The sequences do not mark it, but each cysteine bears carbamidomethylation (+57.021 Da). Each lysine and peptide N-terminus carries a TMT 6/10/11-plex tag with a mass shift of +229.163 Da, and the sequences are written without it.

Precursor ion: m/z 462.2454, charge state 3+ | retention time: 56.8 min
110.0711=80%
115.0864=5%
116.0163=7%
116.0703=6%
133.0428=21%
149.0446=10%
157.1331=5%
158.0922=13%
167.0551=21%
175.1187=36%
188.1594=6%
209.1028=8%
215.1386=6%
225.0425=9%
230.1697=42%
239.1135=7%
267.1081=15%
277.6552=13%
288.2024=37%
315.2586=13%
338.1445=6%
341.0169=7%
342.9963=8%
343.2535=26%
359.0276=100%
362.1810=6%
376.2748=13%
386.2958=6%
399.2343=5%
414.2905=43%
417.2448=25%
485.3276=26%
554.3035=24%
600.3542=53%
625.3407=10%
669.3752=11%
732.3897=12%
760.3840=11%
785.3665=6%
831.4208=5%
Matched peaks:
m/z 175.1187: y1+ +R
m/z 288.2024: y2+ +L
m/z 417.2448: y3+ +E
m/z 554.3035: y4+ +H
m/z 277.6552: y4++
m/z 625.3407: y5+ +A
m/z 785.3665: y6+ +C
m/z 343.2535: b1+ +L
m/z 414.2905: b2+ +A
m/z 485.3276: b3+ +A
m/z 600.3542: b4+ +D
m/z 760.3840: b5+ +C
m/z 831.4208: b6+ +A
m/z 158.0922: y1-NH3+
m/z 399.2343: y3-H2O+
m/z 315.2586: a1+
m/z 386.2958: a2+
m/z 732.3897: a5+
m/z 209.1028: AH internal
m/z 239.1135: HE-CO internal
m/z 267.1081: HE internal
m/z 338.1445: AHE internal
m/z 110.0711: immonium H
m/z 133.0428: immonium C(cam)
m/z 230.1697: tag ion
Top hit: LAADCAHELR, probability 99%
Modified residues: only the fixed ones | Molecular formula: C55[13C]4H98N17[15N]O18S | Calculated monoisotopic mass: 1383.7132 Da | Cleavages seen: 9 of 9 | Species: Homo sapiens | Observed mass: 1383.714 Da | Order taken from the database: none

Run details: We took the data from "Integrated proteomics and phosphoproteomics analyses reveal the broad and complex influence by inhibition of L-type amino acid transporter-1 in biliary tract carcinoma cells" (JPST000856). The biological material was derived from Homo sapiens. Conditions of this sample: strain: KKU-213; material: biliary tract cancer cells; extract: whole proteome. Enzyme used for proteolysis: trypsin. For these measurements the instrument was Q Exactive.